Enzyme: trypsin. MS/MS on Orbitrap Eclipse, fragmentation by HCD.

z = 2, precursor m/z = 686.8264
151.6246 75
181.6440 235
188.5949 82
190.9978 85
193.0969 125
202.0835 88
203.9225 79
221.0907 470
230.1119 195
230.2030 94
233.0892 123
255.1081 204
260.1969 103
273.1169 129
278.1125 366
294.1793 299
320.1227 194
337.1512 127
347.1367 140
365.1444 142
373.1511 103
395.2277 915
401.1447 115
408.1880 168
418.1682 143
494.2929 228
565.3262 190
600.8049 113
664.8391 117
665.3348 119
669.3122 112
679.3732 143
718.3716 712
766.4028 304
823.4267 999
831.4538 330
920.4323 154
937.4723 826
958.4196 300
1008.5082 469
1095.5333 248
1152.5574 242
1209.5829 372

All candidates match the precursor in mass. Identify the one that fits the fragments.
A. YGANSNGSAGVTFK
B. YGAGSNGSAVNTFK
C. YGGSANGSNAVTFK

Final answer: C, YGGSANGSNAVTFK.

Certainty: high
Peaks accounted for: 193.0969 (a2) | 221.0907 (b2) | 255.1081 (int(SAN-H2O)) | 273.1169 (int(SAN)) | 278.1125 (b3) | 294.1793 (y2) | 337.1512 (a4) | 347.1367 (b4-H2O) | 365.1444 (b4) | 395.2277 (y3) | 418.1682 (b5-H2O) | 494.2929 (y4) | 565.3262 (y5) | 679.3732 (y6) | 766.4028 (y7) | 823.4267 (y8) | 920.4323 (y9-NH3) | 937.4723 (y9) | 1008.5082 (y10) | 1095.5333 (y11) | 1152.5574 (y12) | 1209.5829 (y13)